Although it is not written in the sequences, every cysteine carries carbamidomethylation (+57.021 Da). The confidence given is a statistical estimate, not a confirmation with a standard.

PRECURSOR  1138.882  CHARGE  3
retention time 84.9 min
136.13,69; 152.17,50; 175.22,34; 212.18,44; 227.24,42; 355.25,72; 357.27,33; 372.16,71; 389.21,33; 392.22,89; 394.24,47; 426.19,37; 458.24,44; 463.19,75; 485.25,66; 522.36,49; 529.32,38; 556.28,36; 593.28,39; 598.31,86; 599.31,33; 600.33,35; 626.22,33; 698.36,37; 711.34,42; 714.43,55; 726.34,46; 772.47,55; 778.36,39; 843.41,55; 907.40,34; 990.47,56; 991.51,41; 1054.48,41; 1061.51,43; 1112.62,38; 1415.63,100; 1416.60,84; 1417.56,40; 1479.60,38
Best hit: GAPNCLLLADLPFM(+15.99)AYATPEQAFENAATVM(+15.99)R
ID confidence: fairly confident
Runners-up: none in contention
Modifications: oxidation on M14 and oxidation on M30
Theoretical neutral mass: 3413.6094 Da
Share of listed intensity explained: 19%
Bonds covered: 8 of 30
Protein: 3-methyl-2-oxobutanoate hydroxymethyltransferase (panB, Q8X929)
Residues: 75-105
Ion assignments:
136.13,69 (imm Y); 152.17,50 (?); 175.22,34 (y(1)); 212.18,44 (?); 227.24,42 (?); 355.25,72 (?); 357.27,33 (?); 372.16,71 (?); 389.21,33 (?); 392.22,89 (?); 394.24,47 (?); 426.19,37 (?); 458.24,44 (?); 463.19,75 (?); 485.25,66 (?); 522.36,49 (y(4)); 529.32,38 (?); 556.28,36 (?); 593.28,39 (y(5)); 598.31,86 (?); 599.31,33 (?); 600.33,35 (?); 626.22,33 (?); 698.36,37 (?); 711.34,42 (?); 714.43,55 (?); 726.34,46 (b(7)); 772.47,55 (?); 778.36,39 (y(7)); 843.41,55 (?); 907.40,34 (y(8)); 990.47,56 (?); 991.51,41 (?); 1054.48,41 (y(9)); 1061.51,43 (?); 1112.62,38 (?); 1415.63,100 (?); 1416.60,84 (?); 1417.56,40 (?); 1479.60,38 (y(13))

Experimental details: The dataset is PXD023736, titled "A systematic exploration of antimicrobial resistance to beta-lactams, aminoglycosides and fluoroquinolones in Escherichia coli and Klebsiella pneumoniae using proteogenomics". The analysed material came from Escherichia coli. Conditions of this sample: material: cell pellet; medium: Mueller-Hinton II broth; time: overnight culture. For digestion, trypsin was used. Acquisition details: instrument Orbitrap Fusion Lumos, fragmentation HCD. MS2 resolution: low (0.5 m/z tolerance).